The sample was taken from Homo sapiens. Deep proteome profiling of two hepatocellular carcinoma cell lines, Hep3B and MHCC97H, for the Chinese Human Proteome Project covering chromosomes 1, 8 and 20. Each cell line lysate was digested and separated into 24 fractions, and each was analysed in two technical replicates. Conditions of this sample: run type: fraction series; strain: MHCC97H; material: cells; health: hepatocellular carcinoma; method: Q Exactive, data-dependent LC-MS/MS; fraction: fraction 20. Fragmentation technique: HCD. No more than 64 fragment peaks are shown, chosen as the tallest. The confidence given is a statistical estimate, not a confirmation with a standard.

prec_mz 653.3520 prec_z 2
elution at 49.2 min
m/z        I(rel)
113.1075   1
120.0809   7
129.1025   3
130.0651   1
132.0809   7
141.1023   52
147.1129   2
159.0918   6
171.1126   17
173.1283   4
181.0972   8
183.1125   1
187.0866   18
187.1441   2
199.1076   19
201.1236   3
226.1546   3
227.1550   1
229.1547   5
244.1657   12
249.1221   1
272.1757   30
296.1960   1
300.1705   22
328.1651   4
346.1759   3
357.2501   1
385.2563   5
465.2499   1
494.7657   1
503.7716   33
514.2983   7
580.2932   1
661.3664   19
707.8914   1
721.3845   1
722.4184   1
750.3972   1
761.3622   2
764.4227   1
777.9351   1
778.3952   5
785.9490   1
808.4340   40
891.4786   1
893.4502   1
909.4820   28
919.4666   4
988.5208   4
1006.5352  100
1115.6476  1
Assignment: LWPTFFERPL
Match confidence: 0.99
Modified residues: none; Elemental formula: C66H92N14O14; Mass error: -1.8 ppm; Matched intensity: 72%; Species: Homo sapiens; Residues the ladder does not order: L1-W2, P9-L10
Explained peaks: 1006.54 -> y8; 808.43 -> y6; 503.77 -> y8^2; 272.18 -> a2; 909.48 -> y7; 300.17 -> b2; 661.37 -> y5; 199.11 -> int PT; 171.11 -> int PT-CO; 181.10 -> int PT-H2O; 120.08 -> F immonium; 514.30 -> y4; 159.09 -> W immonium; 229.15 -> y2; 385.26 -> y3; 328.17 -> int PTF-H2O; 988.52 -> y8-H2O; 346.18 -> int PTF; 494.77 -> y8-H2O^2; 891.48 -> y7-H2O; 249.12 -> int TF